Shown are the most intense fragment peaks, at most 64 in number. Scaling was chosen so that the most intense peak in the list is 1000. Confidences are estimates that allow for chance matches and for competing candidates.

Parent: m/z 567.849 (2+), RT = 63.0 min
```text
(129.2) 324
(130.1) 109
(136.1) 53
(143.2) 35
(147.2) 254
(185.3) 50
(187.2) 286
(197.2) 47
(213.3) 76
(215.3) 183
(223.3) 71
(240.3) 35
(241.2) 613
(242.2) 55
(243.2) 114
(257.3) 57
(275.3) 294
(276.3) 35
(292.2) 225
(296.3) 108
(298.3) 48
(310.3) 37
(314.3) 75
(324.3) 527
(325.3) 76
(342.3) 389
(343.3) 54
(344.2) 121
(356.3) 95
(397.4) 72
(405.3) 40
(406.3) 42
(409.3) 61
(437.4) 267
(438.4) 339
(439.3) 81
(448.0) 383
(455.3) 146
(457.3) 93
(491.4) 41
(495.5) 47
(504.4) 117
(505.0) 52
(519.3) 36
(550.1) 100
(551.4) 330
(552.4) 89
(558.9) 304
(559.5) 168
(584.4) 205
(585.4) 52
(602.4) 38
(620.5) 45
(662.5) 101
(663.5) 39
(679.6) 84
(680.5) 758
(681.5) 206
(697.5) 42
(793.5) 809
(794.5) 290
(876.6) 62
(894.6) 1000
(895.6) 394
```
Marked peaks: y7 (894.6), y6 (793.5), y5 (680.5), b2 (241.2), b3-H2O (324.3), y7 M+1 (895.6), b3 (342.3), y7 2+ (448.0), y3 (438.4), y4 (551.4), y1-H2O (129.2), precursor-H2O 2+ (558.9), y2 (275.3), y6 M+1 (794.5), b4-H2O (437.4), y1 (147.2), y5 M+1 (681.5), b5 (584.4), b4 (455.3), y8 2+ (504.4), y5-H2O (662.5), y4 M+1 (552.4), y3 M+1 (439.3), a2 (213.3), a3 (314.3), y6 2+ (397.4), b2-H2O (223.3), y7-H2O (876.6), y2-H2O (257.3), Y immonium (136.1), b5 M+1 (585.4), b6 (697.5)
Candidate: [Formyl]-VLTLELYKK
Probability: 90%
Chemical formula: C54H91N11O15; Theoretical neutral mass: 1133.6696 Da; Explained intensity: 77%; Bond coverage: 8 of 8; From protein: Creatine kinase M-type (CKM, P06732); Protein's organism: Homo sapiens

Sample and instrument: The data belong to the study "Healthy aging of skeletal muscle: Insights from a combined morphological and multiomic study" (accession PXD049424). Organism of origin: Homo sapiens. Label-free proteomic profiling of healthy human skeletal muscle biopsies from two groups, to describe molecular differences in muscle under physiological conditions. The proteomes of the two groups were compared as part of a combined morphological, transcriptomic and proteomic study. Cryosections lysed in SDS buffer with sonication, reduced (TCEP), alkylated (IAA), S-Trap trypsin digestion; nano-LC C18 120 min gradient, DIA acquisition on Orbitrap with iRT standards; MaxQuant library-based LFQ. Sample details: material: skeletal muscle biopsy; clinical group: healthy (no neuromuscular disorder); extract: whole tissue protein lysate, tryptic digest. Digestion enzyme: trypsin. The fragmentation method was HCD, and the measurements were made on Orbitrap Fusion Lumos. Fragments were measured at unit resolution, so match them within 0.5 m/z.